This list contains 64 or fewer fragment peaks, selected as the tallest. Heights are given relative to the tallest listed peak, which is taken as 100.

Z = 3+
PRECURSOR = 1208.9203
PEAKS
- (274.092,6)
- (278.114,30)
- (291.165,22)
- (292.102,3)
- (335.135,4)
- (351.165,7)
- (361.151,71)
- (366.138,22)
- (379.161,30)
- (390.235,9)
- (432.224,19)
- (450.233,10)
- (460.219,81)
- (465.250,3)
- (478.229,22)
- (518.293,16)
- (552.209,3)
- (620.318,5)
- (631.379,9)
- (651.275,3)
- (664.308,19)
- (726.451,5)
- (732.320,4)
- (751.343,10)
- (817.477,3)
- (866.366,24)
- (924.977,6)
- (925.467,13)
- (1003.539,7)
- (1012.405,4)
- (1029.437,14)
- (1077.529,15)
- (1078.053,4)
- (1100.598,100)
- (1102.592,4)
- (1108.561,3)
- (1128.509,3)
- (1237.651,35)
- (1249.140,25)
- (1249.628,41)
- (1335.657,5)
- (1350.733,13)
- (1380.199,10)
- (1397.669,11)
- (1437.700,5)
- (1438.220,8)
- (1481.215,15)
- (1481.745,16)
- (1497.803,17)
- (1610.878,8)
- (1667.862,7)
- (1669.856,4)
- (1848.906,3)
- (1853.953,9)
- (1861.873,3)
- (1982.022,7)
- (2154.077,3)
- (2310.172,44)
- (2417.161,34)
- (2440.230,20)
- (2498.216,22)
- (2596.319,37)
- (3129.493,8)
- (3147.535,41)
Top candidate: [Carbamidomethyl]-YGTVWSDYVGGTQGDLEEIFLHPGESVIQVSGK
Estimated probability: 75%
Alternatives: other, 25%
Neutral mass: 3623.739 Da
Explained peaks: 1100.598 is y11 | 460.219 is b4-H2O | 361.151 is b3-H2O | 3147.535 is y29 | 2596.319 is y25 | 1237.651 is y12 | 278.114 is b2 | 379.161 is b3 | 1249.140 is y24++ | 866.366 is b7 | 291.165 is y3 | 478.229 is b4 | 2440.230 is y23 | 664.308 is b5 | 1497.803 is y14 | 518.293 is y5 | 1481.215 is y28++ | 1029.437 is b8 | 1350.733 is y13 | 450.233 is a4 | 751.343 is b6 | 1380.199 is y26++ | 390.235 is y4 | 631.379 is y6 | 3129.493 is y29-H2O | 1610.878 is y15 | 351.165 is a3 | 1003.539 is y10 | 1437.700 is y27++ | 1128.509 is b9 | 465.250 is y9-NH3++ | 817.477 is y8 | 552.209 is int(WSDY)

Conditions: Material from Mus musculus was analysed. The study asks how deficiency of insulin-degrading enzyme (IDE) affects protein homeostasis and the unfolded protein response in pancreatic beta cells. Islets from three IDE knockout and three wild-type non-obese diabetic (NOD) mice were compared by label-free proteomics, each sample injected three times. Experimental condition: strain: NOD; material: pancreatic islets. Enzyme: trypsin. Spectra from timsTOF. Fragments with a clear isotope pattern were recalculated as singly charged ions.